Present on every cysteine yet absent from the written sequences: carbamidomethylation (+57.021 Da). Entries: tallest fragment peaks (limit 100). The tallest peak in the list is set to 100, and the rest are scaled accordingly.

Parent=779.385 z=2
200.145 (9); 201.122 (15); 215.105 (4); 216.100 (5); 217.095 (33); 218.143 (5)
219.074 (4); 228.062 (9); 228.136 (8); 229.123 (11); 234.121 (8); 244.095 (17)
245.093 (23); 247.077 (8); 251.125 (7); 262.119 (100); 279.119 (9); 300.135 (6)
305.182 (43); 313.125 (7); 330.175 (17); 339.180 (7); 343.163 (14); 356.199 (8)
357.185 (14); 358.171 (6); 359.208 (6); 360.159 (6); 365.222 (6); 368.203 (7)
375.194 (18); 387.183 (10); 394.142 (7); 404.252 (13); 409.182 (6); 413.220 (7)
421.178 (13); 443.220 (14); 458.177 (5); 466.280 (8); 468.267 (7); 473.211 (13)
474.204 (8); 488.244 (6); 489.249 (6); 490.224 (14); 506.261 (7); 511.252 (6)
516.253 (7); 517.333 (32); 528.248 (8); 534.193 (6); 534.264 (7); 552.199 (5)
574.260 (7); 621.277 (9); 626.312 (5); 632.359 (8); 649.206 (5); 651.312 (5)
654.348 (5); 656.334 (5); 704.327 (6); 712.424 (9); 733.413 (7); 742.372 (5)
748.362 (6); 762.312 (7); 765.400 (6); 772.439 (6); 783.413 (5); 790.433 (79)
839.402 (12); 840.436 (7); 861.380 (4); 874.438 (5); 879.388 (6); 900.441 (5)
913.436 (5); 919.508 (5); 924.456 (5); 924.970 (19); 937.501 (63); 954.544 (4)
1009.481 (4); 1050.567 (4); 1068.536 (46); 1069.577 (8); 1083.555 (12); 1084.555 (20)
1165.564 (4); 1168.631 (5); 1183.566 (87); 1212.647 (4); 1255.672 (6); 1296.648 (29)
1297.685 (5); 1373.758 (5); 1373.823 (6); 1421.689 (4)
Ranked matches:
  FNIDMFGTDLVSAK (confidence 99%)
PTMs: none; Elemental formula: C70H108N16O22S; Bonds covered: 10 of 13; Measured neutral mass: 1556.755 Da; Order not shown by the fragments: F1-N2, S12-K14
Peaks accounted for: {"y2-NH3+": 201.122, "internal-NI": 228.136, "a2+": 234.121, "b2-NH3+": 245.093, "internal-DM": 247.077, "b2+": 262.119, "internal-MF": 279.119, "y3+": 305.182, "internal-NID": 343.163, "b3-H2O+": 357.185, "b3-NH3+": 358.171, "internal-IDM": 360.159, "internal-DMF": 394.142, "y4+": 404.252, "b4-NH3+": 473.211, "internal-NIDM": 474.204, "b4+": 490.224, "y5+": 517.333, "b5+": 621.277, "y6+": 632.359, "y7+": 733.413, "y8+": 790.433, "y9+": 937.501, "y10+": 1068.536, "y11-H2O+": 1165.564, "y11+": 1183.566, "y12+": 1296.648}

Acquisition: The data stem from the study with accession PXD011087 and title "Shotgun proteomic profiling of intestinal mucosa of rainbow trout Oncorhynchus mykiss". This sample is of Oncorhynchus mykiss origin. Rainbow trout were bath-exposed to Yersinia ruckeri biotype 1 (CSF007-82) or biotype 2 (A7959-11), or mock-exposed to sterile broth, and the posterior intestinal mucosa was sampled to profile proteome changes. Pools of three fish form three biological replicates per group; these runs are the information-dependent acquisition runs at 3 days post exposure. The sample: material: posterior intestinal mucosa; treatment: Yersinia ruckeri biotype 2 (A7959-11) bath exposure; time: 3 days post exposure; extract: FASP tryptic digest. Proteins were digested with trypsin. Acquisition instrument: TripleTOF 5600.